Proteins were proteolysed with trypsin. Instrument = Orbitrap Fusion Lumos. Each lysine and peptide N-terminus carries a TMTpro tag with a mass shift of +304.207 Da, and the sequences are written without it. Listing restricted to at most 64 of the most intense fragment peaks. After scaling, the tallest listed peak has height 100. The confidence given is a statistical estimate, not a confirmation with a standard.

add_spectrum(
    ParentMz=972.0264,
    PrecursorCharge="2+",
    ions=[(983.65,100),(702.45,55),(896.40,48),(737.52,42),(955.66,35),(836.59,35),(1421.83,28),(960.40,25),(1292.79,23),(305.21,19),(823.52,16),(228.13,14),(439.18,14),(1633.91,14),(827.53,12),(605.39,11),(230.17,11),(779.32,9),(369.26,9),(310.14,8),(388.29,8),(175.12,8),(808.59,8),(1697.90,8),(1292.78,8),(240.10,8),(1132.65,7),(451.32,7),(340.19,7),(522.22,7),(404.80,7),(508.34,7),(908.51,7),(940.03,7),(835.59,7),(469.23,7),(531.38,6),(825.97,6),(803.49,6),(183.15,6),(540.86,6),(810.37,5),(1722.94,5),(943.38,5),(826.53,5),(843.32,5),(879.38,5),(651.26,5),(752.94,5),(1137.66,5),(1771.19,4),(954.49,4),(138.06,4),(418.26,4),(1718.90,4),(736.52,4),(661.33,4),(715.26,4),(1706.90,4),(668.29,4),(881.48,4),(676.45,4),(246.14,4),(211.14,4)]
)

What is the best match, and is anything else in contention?
* KVFPPDEM(+15.99)EQV: very strong, 99%

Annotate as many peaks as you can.
228.13 -> y2-H2O, 246.14 -> y2, 305.21 -> tag ion, 310.14 -> int(PPD), 439.18 -> int(PPDE), 522.22 -> y4, 651.26 -> y5, 715.26 -> int(PPDEM(+15.99)E), 737.52 -> b1, 808.59 -> a2, 836.59 -> b2, 896.40 -> y8-CH4SO, 940.03 -> parent-CH4SO(2+), 943.38 -> y8-NH3, 955.66 -> a3, 960.40 -> y8, 983.65 -> b3, 1292.79 -> b6, 1421.83 -> b7, 1633.91 -> b9-CH4SO, 1697.90 -> b9

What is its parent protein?
Mitochondrial carrier homolog 1 (Mtch1, Q791T5), residues 171 to 181.

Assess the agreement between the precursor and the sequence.
Theory gives m/z 972.0256; the error is then +0.8 ppm.

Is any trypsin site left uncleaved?
Count: 1. Location: after K1.

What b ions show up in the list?
b1, b2, b3, b6, b7 and b9.